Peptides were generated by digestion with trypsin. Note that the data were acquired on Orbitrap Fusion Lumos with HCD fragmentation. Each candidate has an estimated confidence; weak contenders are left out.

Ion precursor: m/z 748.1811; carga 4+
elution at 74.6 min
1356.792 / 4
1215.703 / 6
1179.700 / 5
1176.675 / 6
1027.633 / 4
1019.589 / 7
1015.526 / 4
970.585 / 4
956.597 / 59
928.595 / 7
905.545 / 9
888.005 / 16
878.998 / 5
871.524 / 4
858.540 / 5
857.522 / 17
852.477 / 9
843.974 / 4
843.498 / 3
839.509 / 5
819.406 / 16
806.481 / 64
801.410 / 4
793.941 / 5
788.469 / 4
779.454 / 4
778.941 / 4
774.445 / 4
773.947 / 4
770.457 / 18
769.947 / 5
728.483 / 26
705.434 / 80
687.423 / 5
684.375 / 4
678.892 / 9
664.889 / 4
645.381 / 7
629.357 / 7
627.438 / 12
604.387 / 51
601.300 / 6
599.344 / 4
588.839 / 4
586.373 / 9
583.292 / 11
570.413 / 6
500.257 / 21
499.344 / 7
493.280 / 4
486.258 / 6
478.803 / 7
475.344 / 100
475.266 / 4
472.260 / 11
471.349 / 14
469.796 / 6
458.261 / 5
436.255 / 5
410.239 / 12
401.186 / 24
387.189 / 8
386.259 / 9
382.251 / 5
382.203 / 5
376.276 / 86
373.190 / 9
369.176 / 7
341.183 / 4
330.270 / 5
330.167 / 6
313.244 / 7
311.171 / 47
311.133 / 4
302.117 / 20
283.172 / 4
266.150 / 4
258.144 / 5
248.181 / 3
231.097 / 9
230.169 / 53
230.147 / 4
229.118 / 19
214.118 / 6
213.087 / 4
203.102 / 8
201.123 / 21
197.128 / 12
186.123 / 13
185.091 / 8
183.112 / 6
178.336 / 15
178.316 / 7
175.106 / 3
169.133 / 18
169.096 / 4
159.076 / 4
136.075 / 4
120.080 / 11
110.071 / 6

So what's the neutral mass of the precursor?
Result 2988.695 Da; calc: (m/z − 1.00728) × 4.

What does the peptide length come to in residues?
24 residues in total.

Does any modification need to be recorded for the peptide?
Yes; a TMT 6/10/11-plex tag on K7, oxidation on M10 and a TMT 6/10/11-plex tag on K24.

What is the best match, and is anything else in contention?
* VETGVLK(+229.16)PGM(+15.99)VVTFAPVNVTTEVK(+229.16): good
* VETGVLK(+229.16)P(+15.99)GMVVTFAPVNVTTEVK(+229.16): speculative
Same sequence; the site is what is uncertain.

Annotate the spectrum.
{"120.080": "immonium F", "159.076": "internal-TG", "169.096": "internal-AP", "169.133": "internal-PV-CO", "175.106": "internal-TT-CO", "185.091": "internal-TT-H2O", "186.123": "internal-VN-CO", "197.128": "internal-PV", "201.123": "a2", "203.102": "internal-TT", "213.087": "internal-ET-H2O", "214.118": "internal-VN", "229.118": "b2", "230.169": "cleaved tag", "231.097": "internal-ET", "258.144": "internal-TGV", "302.117": "internal-PGM(+15.99)", "311.171": "internal-PVN", "330.167": "b3", "369.176": "b4-H2O", "376.276": "y1", "387.189": "b4", "401.186": "internal-PGM(+15.99)V", "410.239": "internal-PVNV", "458.261": "a5", "469.796": "b7-H2O++", "471.349": "internal-LK(+229.16)", "475.344": "y2", "478.803": "b7++", "486.258": "b5", "500.257": "internal-PGM(+15.99)VV", "586.373": "y3-H2O", "599.344": "b6", "601.300": "internal-PGM(+15.99)VVT", "604.387": "y3", "627.438": "internal-GVLK(+229.16)", "629.357": "b10++", "678.892": "b11++", "687.423": "y4-H2O", "705.434": "y4", "769.947": "b13-H2O++", "778.941": "b13++", "788.469": "y5-H2O", "806.481": "y5", "843.974": "b14-NH3++", "852.477": "b14++", "878.998": "b15-H2O++", "888.005": "b15++", "905.545": "y6", "956.597": "b7", "1019.589": "y7", "1215.703": "y9", "1356.792": "b11"}

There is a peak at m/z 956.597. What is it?
m/z 956.597, ion b7, the first 7 residues (VETGVLK), charge 1+.

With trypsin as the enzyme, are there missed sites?
Zero missed sites.

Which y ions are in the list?
y1, y2, y3, y4, y5, y6, y7 and y9.